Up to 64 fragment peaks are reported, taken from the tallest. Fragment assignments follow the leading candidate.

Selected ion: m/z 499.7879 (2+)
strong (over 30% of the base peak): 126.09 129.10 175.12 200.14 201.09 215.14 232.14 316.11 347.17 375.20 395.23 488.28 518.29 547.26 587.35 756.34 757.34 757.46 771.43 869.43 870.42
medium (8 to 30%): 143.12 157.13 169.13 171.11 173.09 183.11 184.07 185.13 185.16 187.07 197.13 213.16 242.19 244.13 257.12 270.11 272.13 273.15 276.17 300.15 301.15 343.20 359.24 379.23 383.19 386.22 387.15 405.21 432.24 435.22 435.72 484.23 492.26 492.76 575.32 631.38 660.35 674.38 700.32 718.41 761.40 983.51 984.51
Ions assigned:
175.12: y1 +R
359.24: y3 +AL
575.32: y5 +TD
674.38: y6 +V
771.43: y7 +P
386.22: y7 2+
200.14: a2
Sequences that fit:
- NLPVTDALR | 0.90
Modified residues: none
Molecular formula: C43H75N13O14
Theoretical neutral mass: 997.5556 Da
Share of listed intensity explained: 12%
Cleavages seen: 5 of 8
Measured neutral mass: 997.561 Da
Stretches of unproven order: N1-L2, T5-D6, A7-L8

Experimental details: The sample originates from Moorella thermoacetica ATCC 39073. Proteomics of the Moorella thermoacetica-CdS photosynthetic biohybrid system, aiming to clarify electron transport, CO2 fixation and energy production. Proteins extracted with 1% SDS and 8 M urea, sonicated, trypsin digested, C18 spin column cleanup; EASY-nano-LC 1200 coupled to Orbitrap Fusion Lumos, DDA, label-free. The sample was digested using trypsin. For these measurements the instrument was Orbitrap Fusion Lumos and fragmentation was done by HCD.